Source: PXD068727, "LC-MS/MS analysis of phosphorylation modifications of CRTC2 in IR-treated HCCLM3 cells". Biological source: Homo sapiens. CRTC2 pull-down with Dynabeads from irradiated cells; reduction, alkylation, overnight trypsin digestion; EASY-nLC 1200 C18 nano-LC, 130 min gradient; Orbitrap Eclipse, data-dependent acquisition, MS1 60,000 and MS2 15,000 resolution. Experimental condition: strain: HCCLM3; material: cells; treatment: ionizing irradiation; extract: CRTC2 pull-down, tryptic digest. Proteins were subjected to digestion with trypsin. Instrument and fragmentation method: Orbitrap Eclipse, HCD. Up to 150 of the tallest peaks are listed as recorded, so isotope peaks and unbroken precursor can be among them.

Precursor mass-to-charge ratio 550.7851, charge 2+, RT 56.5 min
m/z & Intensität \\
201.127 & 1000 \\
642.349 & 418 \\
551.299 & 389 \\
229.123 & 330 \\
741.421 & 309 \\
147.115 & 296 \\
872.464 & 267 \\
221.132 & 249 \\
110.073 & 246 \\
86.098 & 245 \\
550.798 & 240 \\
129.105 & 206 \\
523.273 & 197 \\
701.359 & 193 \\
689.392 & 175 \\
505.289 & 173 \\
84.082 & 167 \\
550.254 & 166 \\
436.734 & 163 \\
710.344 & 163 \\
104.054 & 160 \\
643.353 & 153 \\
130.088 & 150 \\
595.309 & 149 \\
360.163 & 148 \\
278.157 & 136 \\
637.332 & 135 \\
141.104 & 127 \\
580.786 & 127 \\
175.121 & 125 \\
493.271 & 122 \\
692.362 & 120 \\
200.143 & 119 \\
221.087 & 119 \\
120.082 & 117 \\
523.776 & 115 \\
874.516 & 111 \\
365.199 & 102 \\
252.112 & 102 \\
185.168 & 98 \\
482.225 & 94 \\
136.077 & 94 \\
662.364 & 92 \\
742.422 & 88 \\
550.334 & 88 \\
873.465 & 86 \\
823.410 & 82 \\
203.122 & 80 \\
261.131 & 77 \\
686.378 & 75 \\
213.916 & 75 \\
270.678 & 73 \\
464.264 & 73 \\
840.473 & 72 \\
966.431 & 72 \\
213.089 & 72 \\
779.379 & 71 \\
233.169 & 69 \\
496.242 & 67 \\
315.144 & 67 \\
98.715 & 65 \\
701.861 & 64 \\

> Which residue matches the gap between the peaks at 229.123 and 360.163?
It works out to 131.040, which fits methionine (M) (residue mass 131.040).

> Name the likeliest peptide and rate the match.
DLMVHNIMK (almost certain)

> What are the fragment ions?
84.082 -> imm(K-NH3); 86.098 -> imm(L/I); 104.054 -> imm(M); 110.073 -> imm(H); 129.105 -> y1-H2O; 130.088 -> y1-NH3; 147.115 -> y1; 201.127 -> a2; 229.123 -> b2; 252.112 -> HN internal; 261.131 -> y2-NH3; 278.157 -> y2; 360.163 -> b3; 365.199 -> HNI internal; 436.734 -> y7^2; 482.225 -> MVHN internal; 493.271 -> y8^2; 496.242 -> HNIM internal; 505.289 -> y4; 642.349 -> y5; 643.353 -> y5 iso1; 710.344 -> b6; 741.421 -> y6; 742.422 -> y6 iso1; 872.464 -> y7; 873.465 -> y7 iso1